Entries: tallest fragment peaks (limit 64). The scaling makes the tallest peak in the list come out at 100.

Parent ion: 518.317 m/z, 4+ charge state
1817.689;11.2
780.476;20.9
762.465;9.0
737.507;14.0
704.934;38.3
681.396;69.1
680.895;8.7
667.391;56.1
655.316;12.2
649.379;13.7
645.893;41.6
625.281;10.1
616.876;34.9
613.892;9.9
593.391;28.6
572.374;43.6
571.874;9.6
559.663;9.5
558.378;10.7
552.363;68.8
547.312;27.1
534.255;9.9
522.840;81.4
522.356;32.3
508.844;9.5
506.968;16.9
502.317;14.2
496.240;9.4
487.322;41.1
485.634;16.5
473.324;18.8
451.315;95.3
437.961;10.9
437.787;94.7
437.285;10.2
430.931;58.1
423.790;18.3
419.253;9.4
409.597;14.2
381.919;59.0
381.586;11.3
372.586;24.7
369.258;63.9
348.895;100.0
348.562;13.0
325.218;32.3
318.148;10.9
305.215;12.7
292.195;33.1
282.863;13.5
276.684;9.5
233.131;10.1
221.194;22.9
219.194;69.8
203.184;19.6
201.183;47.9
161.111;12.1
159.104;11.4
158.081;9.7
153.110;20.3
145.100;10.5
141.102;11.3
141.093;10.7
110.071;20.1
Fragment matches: 451.315 is y1 +K(itraq8), 552.363 is y2 +T, 276.684 is y2²⁺, 667.391 is y3 +D, 780.476 is y4 +L, 737.507 is b1 +(itraq8)-K(itraq8), 369.258 is b1²⁺, 437.787 is b2²⁺ +H, 292.195 is b2³⁺, 487.322 is b3²⁺ +V, 325.218 is b3³⁺, 522.840 is b4²⁺ +A, 348.895 is b4³⁺, 572.374 is b5²⁺ +V, 381.919 is b5³⁺, 645.893 is b6²⁺ +M(ox), 430.931 is b6³⁺, 506.968 is b8³⁺ +LD, 649.379 is y3-H2O, 762.465 is y4-H2O, 502.317 is prec-CH4SO⁴⁺, 318.148 is internal AVM(ox), 110.071 is Imm-H, 305.215 is intact tag
Top candidate: (itraq8)-K(itraq8)HVAVM(ox)LDTK(itraq8) (almost certain, 99%)
Modified residues: an iTRAQ 8-plex tag on the N-terminus, an iTRAQ 8-plex tag on K1, oxidation on M6 and an iTRAQ 8-plex tag on K10 | Molecular formula: C71[13C]21H160N23[15N]3O24S | Monoisotopic mass: 2069.2435 Da | Matched intensity: 57% | Bond coverage: 9 of 9 | Precursor neutral mass: 2069.239 Da | Residues whose order the peaks leave open: none

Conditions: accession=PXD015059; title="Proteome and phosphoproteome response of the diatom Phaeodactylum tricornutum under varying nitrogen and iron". Taxonomy: Phaeodactylum tricornutum. Data were collected on LTQ Orbitrap Velos.